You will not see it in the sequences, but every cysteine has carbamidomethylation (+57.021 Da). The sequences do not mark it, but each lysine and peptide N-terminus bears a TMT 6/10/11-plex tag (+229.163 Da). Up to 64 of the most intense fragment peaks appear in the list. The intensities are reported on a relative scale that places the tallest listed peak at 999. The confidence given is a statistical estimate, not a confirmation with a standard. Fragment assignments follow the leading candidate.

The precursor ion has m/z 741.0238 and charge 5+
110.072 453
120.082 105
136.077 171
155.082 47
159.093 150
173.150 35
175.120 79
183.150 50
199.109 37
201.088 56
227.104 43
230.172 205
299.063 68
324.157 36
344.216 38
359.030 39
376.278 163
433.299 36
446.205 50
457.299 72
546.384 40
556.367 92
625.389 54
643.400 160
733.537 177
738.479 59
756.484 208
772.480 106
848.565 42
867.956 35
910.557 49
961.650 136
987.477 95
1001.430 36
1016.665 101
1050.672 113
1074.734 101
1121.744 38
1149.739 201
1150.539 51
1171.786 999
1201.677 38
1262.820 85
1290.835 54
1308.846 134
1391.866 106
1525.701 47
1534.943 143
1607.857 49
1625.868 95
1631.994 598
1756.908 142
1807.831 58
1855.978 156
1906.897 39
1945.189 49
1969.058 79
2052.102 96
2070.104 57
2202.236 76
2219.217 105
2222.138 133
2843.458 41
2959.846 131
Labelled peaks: 110.072 imm H, 136.077 imm Y, 155.082 int(PG), 159.093 imm W, 199.109 int(TP), 227.104 int(PE), 230.172 whole tag, 324.157 int(PPE), 344.216 b1, 376.278 y1, 446.205 int(PGYQ), 457.299 b2, 556.367 b3, 625.389 b4-H2O, 643.400 b4, 733.537 y2, 738.479 b5-H2O, 756.484 b5, 848.565 y3, 910.557 b7, 961.650 y4, 1074.734 y5, 1171.786 y6, 1201.677 b9, 1290.835 y7-H2O, 1308.846 y7, 1534.943 y9, 1607.857 b12-H2O, 1625.868 b12, 1631.994 y10, 1756.908 b13, 1855.978 b14, 1945.189 y13, 1969.058 b15, 2052.102 b16-H2O, 2070.104 b16
Call: NLVSLPGYQWTHMVITPPEHPLLDKK [0.99]
Mods: only the fixed ones; Chemical formula: C164[13C]12H277N38[15N]3O43S; Precursor error: +1.2 ppm; Bond coverage: 20 of 25; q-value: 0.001; Observed mass: 3700.083 Da; Residues whose order the peaks leave open: P6-G7, Y8-Q9, W10-H12, P18-E19

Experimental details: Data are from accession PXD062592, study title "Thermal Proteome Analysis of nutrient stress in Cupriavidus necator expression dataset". The biological material was derived from Cupriavidus necator H16. Sample conditions: strain: H16; material: cells. The sample was digested using trypsin. Spectra from Q Exactive. Fragment m/z values are singly charged equivalents where a charge could be assigned, and as recorded otherwise.